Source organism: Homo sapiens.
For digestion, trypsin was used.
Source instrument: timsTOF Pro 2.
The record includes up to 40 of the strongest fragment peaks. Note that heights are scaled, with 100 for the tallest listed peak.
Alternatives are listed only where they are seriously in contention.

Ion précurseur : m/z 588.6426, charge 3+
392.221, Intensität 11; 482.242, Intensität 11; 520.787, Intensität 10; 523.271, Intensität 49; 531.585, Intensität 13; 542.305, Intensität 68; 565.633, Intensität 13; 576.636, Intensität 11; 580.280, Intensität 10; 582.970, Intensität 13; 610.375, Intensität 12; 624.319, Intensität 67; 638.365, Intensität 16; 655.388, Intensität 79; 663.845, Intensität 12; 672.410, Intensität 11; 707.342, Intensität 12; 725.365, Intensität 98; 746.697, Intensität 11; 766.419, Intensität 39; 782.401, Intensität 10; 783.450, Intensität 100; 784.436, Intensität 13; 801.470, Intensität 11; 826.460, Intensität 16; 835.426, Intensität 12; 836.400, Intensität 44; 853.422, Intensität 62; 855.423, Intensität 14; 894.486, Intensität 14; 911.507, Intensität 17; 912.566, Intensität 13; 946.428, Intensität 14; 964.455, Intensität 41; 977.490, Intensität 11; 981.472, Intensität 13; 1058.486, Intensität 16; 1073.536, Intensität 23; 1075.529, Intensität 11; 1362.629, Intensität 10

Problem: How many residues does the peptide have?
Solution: The peptide is 15 residues long.

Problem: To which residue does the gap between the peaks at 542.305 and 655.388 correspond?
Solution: Peak-to-peak difference 113.083; matches leucine or isoleucine (L/I), residue mass 113.084.

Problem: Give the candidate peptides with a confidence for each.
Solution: KWNLLQQQTTTTSSK
ID confidence: 0.99

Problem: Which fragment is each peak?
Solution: [(783.450, "b6"), (725.365, "y7"), (655.388, "b5"), (542.305, "b4"), (624.319, "y6"), (853.422, "y8"), (523.271, "y5"), (836.400, "y8-17"), (964.455, "y9-17"), (766.419, "b6-17"), (911.507, "b7"), (638.365, "b5-17"), (894.486, "b7-17"), (981.472, "y9"), (582.970, "p-17^3+"), (482.242, "y9-18^2+")]

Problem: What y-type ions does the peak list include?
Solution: y5, y6, y7, y8 and y9.

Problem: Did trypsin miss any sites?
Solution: 1, C-terminal to K1.

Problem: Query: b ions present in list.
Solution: b4, b5, b6 and b7.

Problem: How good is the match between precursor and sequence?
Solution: A theoretical m/z of 588.6477 puts the error at -8.7 ppm.